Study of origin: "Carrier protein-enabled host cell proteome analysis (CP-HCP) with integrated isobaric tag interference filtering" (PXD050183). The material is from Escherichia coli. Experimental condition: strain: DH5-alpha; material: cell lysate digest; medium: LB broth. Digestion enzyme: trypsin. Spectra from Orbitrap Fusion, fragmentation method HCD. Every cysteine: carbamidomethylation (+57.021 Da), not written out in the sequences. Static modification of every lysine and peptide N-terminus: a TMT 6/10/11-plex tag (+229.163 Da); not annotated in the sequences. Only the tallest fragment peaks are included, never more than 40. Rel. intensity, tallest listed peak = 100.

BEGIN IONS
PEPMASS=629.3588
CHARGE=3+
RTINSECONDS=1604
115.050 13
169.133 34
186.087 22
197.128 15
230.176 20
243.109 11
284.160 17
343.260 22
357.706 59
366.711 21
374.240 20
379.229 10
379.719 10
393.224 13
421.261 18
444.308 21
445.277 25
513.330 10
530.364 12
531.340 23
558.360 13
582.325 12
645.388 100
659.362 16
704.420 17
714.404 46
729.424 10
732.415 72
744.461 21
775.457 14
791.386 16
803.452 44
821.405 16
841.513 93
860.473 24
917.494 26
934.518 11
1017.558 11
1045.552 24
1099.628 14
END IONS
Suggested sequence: SEVNLGAGEAGSVTIPR
Match probability: 60%
Runners-up: ESIRDAHFIGLRSR (15%)
Another sequence also explains some of the peaks.
Measured neutral mass: 1885.055 Da
Fragment assignments (best match): 729.42: y7; 659.36: b4